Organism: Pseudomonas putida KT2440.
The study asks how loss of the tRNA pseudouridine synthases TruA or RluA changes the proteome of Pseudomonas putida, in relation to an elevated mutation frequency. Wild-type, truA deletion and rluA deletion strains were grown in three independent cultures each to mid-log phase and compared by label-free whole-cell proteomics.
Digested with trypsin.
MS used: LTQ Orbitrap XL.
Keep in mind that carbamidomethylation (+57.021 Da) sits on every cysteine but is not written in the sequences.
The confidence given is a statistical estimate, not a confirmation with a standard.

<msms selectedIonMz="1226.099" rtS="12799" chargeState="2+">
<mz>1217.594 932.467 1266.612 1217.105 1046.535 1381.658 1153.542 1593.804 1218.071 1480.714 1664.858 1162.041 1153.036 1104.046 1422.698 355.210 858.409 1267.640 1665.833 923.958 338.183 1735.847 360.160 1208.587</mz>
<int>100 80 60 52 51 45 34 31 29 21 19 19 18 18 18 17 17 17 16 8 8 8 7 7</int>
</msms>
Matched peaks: y3 +HAK (355.210), y11 (1266.612), y12 +D (1381.658), y13 +V (1480.714), y14 +L (1593.804), y15 +A (1664.858), y16 +A (1735.847), y17++ +Q (932.467), y19++ +LD (1046.535), y20++ +D (1104.046), b3 +LMD (360.160), b8 (858.409), b21++ (1153.036), y3-NH3 (338.183), y17-NH3++ (923.958), precursor-H2O++ (1217.105), precursor-NH3++ (1217.594), b21++ 13C (1153.542)
Putative IDs:
#1 LMDLDQAALVDAFDRYTGTHAK (prob. 0.99)
Formula: C107H167N29O35S
Calculated monoisotopic mass: 2450.1900 Da
Matched intensity: 85%
Source protein: Transcriptional regulator, Cro/CI family (PP_0852, Q88PJ8)
Position in protein: 72-93
Observed mass: 2450.183 Da